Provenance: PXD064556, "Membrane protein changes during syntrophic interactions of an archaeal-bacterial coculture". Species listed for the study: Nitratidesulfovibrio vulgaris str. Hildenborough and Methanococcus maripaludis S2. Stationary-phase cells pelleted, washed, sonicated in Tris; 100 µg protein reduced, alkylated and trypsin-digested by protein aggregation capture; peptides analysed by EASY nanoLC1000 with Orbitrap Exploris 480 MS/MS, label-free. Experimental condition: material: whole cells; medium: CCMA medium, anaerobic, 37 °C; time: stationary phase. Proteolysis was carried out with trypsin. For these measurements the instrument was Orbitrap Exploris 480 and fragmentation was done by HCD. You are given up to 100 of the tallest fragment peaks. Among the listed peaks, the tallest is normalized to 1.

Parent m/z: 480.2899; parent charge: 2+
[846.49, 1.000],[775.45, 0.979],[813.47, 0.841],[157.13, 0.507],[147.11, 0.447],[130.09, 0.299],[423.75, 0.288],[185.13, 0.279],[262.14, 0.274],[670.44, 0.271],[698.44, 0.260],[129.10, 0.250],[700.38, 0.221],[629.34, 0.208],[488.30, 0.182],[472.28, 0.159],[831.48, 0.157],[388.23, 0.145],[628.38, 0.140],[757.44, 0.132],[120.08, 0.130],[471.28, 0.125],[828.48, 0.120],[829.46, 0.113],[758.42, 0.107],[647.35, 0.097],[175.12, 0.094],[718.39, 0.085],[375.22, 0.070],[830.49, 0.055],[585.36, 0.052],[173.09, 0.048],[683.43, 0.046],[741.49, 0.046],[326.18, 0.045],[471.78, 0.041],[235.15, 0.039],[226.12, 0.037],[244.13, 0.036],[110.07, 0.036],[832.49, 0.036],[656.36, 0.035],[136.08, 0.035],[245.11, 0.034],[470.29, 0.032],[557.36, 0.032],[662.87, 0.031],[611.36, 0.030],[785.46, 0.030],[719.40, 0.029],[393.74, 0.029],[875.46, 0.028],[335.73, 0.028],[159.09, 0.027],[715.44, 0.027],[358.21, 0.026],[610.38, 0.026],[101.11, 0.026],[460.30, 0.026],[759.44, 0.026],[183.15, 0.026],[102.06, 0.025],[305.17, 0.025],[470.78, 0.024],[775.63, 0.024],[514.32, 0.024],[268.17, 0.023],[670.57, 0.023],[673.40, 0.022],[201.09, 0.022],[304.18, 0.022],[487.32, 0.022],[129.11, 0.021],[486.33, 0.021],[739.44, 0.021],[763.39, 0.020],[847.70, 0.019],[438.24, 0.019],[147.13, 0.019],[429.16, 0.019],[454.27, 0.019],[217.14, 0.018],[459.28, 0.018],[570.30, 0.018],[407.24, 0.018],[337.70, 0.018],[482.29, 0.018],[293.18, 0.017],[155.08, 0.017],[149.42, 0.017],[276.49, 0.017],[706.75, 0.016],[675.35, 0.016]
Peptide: LAFRPIDK
Est. probability: 99%
Alternatives: none close
Mods: none
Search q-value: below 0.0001
Protein match: Peptidase, M23/M37 family (DVU_1851, Q72AY9)
Location: 221-228
Measured neutral mass: 958.565 Da
Annotated peaks: y7 at 846.49; y6 at 775.45; b7 at 813.47; a2 at 157.13; y1 at 147.11; y1-NH3 at 130.09; y7++ at 423.75; b2 at 185.13; y2 at 262.14; a6 at 670.44; b6 at 698.44; y1-H2O at 129.10; b4 at 488.30; y4 at 472.28; y6++ at 388.23; y5 at 628.38; y6-H2O at 757.44; imm. F at 120.08; p-H2O++ at 471.28; y7-H2O at 828.48; y7-NH3 at 829.46; y6-NH3 at 758.42; y3 at 375.22; b5 at 585.36; int PID at 326.18; p-NH3++ at 471.78; y2-H2O at 244.13; y2-NH3 at 245.11; b4-H2O at 470.29; y5-NH3 at 611.36; imm. K at 101.11; a4 at 460.30; int FRPI at 514.32; int FR at 304.18; imm. R at 129.11; y4-H2O at 454.27; b7++ at 407.24; b5++ at 293.18